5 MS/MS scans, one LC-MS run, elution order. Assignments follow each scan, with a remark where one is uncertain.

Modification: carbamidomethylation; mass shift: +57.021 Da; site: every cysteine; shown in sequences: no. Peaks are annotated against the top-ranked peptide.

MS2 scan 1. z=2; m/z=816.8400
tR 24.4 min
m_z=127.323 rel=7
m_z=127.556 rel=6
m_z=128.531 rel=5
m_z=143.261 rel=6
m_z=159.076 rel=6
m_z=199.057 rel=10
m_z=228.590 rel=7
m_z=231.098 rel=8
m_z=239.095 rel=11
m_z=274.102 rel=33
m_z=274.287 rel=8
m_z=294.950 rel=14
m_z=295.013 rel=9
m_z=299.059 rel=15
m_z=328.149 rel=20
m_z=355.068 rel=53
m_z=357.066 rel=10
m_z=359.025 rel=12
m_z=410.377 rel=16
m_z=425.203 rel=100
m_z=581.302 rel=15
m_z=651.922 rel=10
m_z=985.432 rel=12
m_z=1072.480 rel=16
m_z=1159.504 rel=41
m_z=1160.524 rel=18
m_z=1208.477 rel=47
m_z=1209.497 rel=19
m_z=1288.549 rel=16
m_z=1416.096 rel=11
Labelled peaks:
mz,ion
231.098,y2
328.149,y3
425.203,y4
581.302,y5
985.432,y8
1072.480,y9
1159.504,y10
1288.549,y11
159.076,b2
274.102,b3
1208.477,b11
Leading candidate: TGDAESSEM[Oxidation]QRPPPD [high]
Neutral mass: 1631.665 Da

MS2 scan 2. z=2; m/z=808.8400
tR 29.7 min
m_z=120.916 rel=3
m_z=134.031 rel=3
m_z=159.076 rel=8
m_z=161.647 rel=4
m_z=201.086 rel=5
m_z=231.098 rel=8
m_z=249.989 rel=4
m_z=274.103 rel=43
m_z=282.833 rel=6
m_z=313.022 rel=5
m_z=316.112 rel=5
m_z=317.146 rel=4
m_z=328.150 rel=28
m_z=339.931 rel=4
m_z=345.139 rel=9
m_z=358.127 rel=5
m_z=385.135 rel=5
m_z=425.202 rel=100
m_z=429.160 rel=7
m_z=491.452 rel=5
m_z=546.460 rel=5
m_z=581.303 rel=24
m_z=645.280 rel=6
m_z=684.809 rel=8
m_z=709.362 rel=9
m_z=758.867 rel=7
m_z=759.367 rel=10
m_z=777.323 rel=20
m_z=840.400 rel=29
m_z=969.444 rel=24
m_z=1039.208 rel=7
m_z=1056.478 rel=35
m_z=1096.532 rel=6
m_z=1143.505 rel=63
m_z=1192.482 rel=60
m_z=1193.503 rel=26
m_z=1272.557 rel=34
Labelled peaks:
mz,ion
231.098,y2
328.150,y3
425.202,y4
581.303,y5
709.362,y6
840.400,y7
969.444,y8
1056.478,y9
1143.505,y10
1272.557,y11
159.076,b2
274.103,b3
345.139,b4
1192.482,b11
645.280,b12^2
317.146,a4
201.086,internal AE
316.112,internal DAE
Leading candidate: TGDAESSEMQRPPPD [fairly high]
Neutral mass: 1615.665 Da

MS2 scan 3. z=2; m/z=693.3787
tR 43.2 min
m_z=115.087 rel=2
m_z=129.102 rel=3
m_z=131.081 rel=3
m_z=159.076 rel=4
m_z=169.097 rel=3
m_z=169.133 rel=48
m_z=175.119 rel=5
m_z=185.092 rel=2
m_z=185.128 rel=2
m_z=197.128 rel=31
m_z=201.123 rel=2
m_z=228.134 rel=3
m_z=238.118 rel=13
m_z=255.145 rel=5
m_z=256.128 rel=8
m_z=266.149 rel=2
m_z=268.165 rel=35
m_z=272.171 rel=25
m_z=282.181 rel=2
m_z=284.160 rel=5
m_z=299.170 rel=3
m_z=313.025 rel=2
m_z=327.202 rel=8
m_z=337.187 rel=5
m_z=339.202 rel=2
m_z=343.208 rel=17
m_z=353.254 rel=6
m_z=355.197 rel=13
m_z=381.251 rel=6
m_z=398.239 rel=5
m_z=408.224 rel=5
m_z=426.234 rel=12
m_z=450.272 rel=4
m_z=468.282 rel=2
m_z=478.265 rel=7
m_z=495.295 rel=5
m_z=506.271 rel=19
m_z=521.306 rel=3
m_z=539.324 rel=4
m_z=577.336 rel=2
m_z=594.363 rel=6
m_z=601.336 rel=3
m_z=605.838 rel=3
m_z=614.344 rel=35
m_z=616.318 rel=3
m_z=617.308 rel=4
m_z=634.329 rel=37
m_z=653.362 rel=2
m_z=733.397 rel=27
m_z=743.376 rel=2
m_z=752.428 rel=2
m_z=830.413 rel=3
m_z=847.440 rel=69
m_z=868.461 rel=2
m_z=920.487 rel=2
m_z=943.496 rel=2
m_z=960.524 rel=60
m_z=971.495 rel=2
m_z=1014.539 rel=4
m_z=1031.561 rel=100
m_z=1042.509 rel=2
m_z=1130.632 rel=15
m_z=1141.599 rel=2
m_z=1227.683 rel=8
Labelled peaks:
mz,ion
175.119,y1
272.171,y2
343.208,y3
506.271,y4
634.329,y5
733.397,y6
847.440,y7
960.524,y8
1031.561,y9
1130.632,y10
1227.683,y11
614.344,y11^2
159.076,b2
256.128,b3
355.197,b4
426.234,b5
653.362,b7
752.428,b8
255.145,y2-17
617.308,y5-17
830.413,y7-17
943.496,y8-17
1014.539,y9-17
238.118,b3-18
337.187,b4-18
408.224,b5-18
521.306,b6-18
131.081,a2
228.134,a3
327.202,a4
398.239,a5
169.097,internal AP
169.133,internal PV-28
185.092,internal SP
185.128,internal AL
197.128,internal PV
266.149,internal SPV-18
268.165,internal PVA
284.160,internal SPV
299.170,internal ALN
381.251,internal PVAL
495.295,internal PVALN
594.363,internal PVALNV
Leading candidate: ASPVALNVQYAPR [high]
Neutral mass: 1384.743 Da

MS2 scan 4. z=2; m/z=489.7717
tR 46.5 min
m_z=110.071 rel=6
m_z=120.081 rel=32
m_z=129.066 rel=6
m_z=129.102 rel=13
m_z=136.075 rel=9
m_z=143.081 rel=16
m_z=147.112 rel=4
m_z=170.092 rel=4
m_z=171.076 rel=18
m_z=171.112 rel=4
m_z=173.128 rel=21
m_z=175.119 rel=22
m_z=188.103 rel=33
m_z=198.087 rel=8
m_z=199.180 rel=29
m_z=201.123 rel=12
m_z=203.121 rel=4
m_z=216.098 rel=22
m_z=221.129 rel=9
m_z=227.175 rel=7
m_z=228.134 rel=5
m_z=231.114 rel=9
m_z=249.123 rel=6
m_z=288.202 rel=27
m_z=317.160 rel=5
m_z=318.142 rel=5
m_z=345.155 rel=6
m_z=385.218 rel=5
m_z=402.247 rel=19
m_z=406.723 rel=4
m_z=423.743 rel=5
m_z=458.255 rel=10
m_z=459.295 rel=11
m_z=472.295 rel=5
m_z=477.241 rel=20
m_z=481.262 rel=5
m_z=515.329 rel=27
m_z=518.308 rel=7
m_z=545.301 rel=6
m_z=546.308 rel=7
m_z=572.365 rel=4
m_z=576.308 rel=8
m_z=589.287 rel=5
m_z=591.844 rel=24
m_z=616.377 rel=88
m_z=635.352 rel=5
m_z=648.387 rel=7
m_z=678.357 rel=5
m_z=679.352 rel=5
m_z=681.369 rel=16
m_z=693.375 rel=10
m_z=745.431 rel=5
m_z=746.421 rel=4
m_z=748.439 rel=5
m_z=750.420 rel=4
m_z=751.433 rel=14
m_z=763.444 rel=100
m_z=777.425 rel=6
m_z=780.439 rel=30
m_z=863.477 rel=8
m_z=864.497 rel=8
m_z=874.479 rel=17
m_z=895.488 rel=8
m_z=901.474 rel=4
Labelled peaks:
mz,ion
175.119,y1
288.202,y2
402.247,y3
515.329,y4
616.377,y5
763.444,y6
864.497,y7
216.098,b2
385.218,y3-17
745.431,y6-18
746.421,y6-17
423.743,y7-18^2
198.087,b2-18
345.155,b3-18
188.103,a2
481.262,prec-17^2
221.129,internal TF-28
228.134,internal LN
231.114,internal TF-18
249.123,internal TF
120.081,immonium F
Leading candidate: NTFTLNLR [high]
Neutral mass: 977.529 Da

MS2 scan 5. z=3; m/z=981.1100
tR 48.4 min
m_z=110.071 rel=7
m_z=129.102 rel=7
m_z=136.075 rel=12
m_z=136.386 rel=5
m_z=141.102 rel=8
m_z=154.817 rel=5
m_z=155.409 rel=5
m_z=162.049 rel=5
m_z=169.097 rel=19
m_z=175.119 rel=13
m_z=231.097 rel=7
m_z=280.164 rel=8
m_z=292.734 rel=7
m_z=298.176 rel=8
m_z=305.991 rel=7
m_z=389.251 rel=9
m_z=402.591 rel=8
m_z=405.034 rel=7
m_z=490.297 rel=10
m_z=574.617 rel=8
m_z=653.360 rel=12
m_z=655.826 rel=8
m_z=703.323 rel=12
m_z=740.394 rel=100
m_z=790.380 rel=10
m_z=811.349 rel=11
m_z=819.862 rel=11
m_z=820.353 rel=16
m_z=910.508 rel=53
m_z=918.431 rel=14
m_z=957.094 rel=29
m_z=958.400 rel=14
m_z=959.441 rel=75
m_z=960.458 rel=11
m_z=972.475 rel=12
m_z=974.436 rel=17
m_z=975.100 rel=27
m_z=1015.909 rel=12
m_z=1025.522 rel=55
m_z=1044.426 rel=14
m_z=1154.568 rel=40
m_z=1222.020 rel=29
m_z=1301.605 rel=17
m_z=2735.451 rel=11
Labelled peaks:
mz,ion
175.119,y1
389.251,y3
490.297,y4
653.360,y5
740.394,y6
910.508,y8
1025.522,y9
1154.568,y10
1301.605,y11
298.176,b3
280.164,b3-18
975.100,prec-18^3
110.071,immonium H
136.075,immonium Y
Leading candidate: PLSEGPHSLGCYNPMM[Oxidation]EDGISYTTLR [medium]; PLSEGPHSLGCYNPM[Oxidation]MEDGISYTTLR [very low]
Same sequence; the site is what is uncertain.
Neutral mass: 2940.308 Da

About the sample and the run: Species sampled: Homo sapiens. Fragmentation mode: HCD.